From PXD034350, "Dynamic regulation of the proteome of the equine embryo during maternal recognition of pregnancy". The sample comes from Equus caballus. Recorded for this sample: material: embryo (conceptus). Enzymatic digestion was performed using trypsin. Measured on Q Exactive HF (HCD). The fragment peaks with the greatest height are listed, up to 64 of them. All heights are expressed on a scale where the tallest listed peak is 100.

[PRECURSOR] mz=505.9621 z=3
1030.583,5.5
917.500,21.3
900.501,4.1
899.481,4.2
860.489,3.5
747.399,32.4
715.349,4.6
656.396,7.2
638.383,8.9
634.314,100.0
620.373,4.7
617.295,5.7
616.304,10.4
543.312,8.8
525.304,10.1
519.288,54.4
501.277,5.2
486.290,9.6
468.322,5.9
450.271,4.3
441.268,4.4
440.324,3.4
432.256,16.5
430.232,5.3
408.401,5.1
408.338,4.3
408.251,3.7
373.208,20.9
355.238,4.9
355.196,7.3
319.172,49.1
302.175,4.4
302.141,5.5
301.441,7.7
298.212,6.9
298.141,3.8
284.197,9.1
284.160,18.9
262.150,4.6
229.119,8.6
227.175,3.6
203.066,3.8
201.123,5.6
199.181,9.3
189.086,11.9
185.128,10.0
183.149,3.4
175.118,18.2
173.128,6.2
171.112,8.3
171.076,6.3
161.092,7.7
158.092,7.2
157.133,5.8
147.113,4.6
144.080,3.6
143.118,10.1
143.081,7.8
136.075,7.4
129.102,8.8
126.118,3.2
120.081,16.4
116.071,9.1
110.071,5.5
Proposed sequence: STLAIIGLIDSLGSR (almost certain, 99%)
Formula: C66H118N18O22; Calculated monoisotopic mass: 1514.8668 Da; Matched intensity: 76%; Bonds covered: 12 of 14; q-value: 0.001; Precursor neutral mass: 1514.864 Da
Matched peaks: internal IG-CO at 143.118, internal LA-CO at 157.133, y1-NH3+ at 158.092, a2+ at 161.092, b2-H2O+ at 171.076, internal IG at 171.112, internal SL-CO at 173.128, y1+ at 175.118, internal LA at 185.128, b2+ at 189.086, internal II-CO at 199.181, internal SL at 201.123, internal DS at 203.066, internal II at 227.175, internal ID at 229.119, y2+ at 262.150, b3-H2O+ at 284.160, internal IIG at 284.197, internal LAI at 298.212, y3-NH3+ at 302.141, y3+ at 319.172, b4-H2O+ at 355.196, b4+ at 373.208, y4+ at 432.256, b5+ at 486.290, y5-H2O+ at 501.277, y5+ at 519.288, y6-H2O+ at 616.304, y6-NH3+ at 617.295, y6+ at 634.314, b7-H2O+ at 638.383, b7+ at 656.396, y7+ at 747.399, y8+ at 860.489, y9+ at 917.500, y10+ at 1030.583